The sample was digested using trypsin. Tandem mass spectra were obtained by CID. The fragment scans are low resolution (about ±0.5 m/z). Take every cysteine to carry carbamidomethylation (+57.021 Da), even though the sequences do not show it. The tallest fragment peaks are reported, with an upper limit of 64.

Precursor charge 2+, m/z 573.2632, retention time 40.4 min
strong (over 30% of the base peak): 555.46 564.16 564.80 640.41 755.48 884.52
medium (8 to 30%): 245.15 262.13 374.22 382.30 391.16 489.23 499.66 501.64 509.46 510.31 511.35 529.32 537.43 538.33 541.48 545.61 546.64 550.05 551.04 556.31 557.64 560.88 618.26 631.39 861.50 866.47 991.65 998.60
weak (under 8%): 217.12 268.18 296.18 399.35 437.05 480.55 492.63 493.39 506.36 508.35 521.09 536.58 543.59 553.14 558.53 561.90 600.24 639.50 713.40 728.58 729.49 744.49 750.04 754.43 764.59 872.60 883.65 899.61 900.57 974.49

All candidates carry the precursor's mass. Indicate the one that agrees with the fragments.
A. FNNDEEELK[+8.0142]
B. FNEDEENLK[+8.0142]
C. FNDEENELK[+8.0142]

B, i.e. FNEDEENLK[+8.0142].

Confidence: 0.99
Peak labels: y7 = 884.52; precursor-H2O²⁺ = 564.16; y6 = 755.48; y5 = 640.41; y4 = 511.35; b2 = 262.13; y8 = 998.60; b4-NH3 = 489.23; b2-NH3 = 245.15; y7-H2O = 866.47; b3 = 391.16; y3 = 382.30; b3-NH3 = 374.22; b5-NH3 = 618.26; b8 = 991.65; b4 = 506.36; y2 = 268.18; b8-NH3 = 974.49